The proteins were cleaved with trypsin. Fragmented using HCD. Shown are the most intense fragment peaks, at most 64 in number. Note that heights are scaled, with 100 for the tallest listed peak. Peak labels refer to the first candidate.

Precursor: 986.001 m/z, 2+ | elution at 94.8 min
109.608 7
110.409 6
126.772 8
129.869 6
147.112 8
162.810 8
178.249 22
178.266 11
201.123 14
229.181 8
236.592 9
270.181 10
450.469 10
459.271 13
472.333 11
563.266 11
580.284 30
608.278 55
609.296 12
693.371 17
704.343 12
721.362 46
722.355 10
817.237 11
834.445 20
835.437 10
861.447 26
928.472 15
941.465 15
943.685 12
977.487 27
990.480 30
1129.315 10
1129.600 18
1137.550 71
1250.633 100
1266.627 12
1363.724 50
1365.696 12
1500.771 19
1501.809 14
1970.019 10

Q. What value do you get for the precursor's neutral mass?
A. Multiplying (m/z − 1.00728) by 2 gives a neutral mass of 1969.987 Da.

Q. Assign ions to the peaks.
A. 201.123 a2; 459.271 y4; 580.284 a5; 608.278 b5; 693.371 a6; 704.343 b6-17; 721.362 b6; 834.445 b7; 861.447 y8; 928.472 y16^2; 977.487 p-17^2; 990.480 y9; 1137.550 y10; 1250.633 y11; 1363.724 y12; 1365.696 b12-18; 1500.771 y13

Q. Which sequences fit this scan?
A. DLQNHLLFETATEVANR
Reliability: 0.99
Competing matches: nothing close